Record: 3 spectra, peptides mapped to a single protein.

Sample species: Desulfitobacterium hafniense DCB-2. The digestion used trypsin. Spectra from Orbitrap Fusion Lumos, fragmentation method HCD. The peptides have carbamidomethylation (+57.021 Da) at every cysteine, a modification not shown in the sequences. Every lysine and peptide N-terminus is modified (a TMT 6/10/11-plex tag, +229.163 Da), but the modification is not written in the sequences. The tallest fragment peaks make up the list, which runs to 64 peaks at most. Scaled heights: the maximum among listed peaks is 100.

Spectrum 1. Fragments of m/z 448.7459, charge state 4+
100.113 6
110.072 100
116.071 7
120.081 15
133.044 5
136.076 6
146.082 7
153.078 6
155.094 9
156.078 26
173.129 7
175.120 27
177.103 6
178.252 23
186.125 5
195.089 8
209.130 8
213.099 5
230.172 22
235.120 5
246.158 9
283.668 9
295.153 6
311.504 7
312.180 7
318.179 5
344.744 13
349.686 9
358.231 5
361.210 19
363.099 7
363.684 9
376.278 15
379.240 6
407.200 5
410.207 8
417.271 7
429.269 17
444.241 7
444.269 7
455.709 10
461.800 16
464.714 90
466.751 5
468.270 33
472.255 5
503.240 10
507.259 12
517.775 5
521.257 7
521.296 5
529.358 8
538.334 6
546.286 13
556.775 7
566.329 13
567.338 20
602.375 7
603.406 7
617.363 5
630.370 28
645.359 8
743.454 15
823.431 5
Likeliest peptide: GAAHCSDIAIVGVHR (high)
Fragment ions:
110.07 imm(H)
464.71 b7++
468.27 y4
175.12 y1
230.17 tag ion
567.34 y5
429.27 b3
566.33 b4
455.71 b7-H2O++
363.68 b5++
283.67 b4++
363.10 CSD internal
556.78 b9++
521.26 b8++
312.18 y2
444.24 p-H2O++++
295.15 y2-NH3
538.33 a4
407.20 b6++
358.23 b2
133.04 imm(C(cam))

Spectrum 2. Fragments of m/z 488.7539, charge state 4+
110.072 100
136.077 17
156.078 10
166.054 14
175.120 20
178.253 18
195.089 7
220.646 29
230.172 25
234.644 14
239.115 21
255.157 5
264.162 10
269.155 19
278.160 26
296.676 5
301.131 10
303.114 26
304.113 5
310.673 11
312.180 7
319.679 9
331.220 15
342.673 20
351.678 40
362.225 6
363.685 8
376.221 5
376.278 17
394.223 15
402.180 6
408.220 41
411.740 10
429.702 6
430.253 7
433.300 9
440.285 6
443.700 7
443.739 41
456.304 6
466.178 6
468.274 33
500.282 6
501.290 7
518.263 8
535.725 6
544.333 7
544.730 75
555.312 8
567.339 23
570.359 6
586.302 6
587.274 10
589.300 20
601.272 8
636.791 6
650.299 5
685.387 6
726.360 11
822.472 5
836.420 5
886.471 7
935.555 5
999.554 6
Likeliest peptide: CGAAHCSDIAIVGVHR (high)
Fragment ions:
110.07 imm(H)
544.73 b8++
468.27 y4
230.17 tag ion
567.34 y5
175.12 y1
589.30 b4
394.22 y3-NH3
726.36 b5
601.27 b9++
363.69 b5++
518.26 b3
443.70 b6++
312.18 y2
535.73 b8-H2O++
636.79 b10++

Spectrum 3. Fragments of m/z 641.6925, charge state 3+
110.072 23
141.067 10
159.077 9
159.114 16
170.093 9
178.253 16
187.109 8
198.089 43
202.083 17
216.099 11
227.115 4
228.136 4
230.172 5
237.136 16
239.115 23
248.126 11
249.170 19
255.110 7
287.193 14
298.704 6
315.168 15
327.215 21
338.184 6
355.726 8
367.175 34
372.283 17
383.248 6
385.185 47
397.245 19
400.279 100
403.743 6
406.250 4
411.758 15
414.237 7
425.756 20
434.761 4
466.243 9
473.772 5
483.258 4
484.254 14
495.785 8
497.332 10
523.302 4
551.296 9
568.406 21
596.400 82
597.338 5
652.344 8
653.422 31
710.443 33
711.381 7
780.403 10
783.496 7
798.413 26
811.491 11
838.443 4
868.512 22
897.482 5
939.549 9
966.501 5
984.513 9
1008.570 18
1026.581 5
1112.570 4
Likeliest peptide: GLPVGGTGASVSNIVHTQ (high)
Fragment ions:
400.28 b2
596.40 b4
385.19 y3
198.09 GGT-H2O internal
367.18 y3-H2O
710.44 b6
653.42 b5
798.41 y7
239.12 HT internal
110.07 imm(H)
868.51 b8
568.41 a4
1008.57 b10-H2O
372.28 a2
202.08 SN internal
237.14 VH internal
159.11 SV-CO internal
315.17 SNI internal
287.19 b1
484.25 y4
811.49 b7
216.10 GGT internal
248.13 y2
497.33 b3
780.40 y7-H2O
141.07 GT-H2O internal
466.24 y4-H2O
984.51 y9
939.55 b9
159.08 GT internal
187.11 SV internal
414.24 VSNI internal
711.38 y6
783.50 a7
338.18 VHT internal
1026.58 b10
230.17 tag ion
897.48 y8
597.34 y5
966.50 y9-H2O
1112.57 y11
228.14 NI internal

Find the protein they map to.
Sulfite reductase, dissimilatory-type beta subunit (Dhaf_0253, B8G0Q2).

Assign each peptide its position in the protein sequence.
GLPVGGTGASVSNIVHTQ (107-124), CGAAHCSDIAIVGVHR (171-186), GAAHCSDIAIVGVHR (172-186).

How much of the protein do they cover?
34 of 352 residues; coverage 10%.